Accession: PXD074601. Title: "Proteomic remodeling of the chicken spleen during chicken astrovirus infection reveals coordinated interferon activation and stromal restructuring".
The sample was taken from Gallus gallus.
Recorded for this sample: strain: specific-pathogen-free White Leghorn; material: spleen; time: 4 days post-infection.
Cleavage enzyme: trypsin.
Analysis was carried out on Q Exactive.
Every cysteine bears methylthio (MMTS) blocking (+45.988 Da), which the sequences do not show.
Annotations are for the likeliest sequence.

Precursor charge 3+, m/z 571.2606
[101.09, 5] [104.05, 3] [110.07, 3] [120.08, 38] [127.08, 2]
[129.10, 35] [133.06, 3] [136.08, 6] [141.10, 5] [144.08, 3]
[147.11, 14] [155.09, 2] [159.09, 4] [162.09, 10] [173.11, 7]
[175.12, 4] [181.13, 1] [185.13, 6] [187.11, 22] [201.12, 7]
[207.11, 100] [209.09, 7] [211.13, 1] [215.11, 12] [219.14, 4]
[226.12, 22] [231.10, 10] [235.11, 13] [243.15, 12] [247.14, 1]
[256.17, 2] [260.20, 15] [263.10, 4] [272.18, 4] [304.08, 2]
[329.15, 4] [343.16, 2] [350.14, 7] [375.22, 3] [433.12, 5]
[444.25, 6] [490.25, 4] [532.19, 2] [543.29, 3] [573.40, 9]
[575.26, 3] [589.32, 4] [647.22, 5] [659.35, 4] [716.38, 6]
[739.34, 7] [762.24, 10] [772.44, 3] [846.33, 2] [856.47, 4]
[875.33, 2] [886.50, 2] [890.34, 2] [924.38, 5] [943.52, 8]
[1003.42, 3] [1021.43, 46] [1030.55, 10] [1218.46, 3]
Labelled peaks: y1+ +K = 147.11, y2+ +L = 260.20, y3+ +D = 375.22, y4+ +D = 490.25, y5+ +V = 589.32, y8+ +GCE = 924.38, y9+ +P = 1021.43, y13++ = 739.34, b2+ +SF = 235.11, b3+ +D = 350.14, y1-H2O+ = 129.10, y9-H2O+ = 1003.42, a2+ = 207.11, int. NK = 243.15, int. FD = 263.10, int. PGC = 304.08, int. PGCE = 433.12, int. PGCEV = 532.19, int. PGCEVD = 647.22, imm(F) = 120.08
Peptide: SFDVNKPGCEVDDLK, probability 0.99
Calculated mass: 1710.7593 Da
Intensity explained: 57%
Cleavages seen: 9 of 14
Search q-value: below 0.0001
Neutral mass: 1710.760 Da
Stretches of unproven order: S1-F2, V4-K6, G8-E10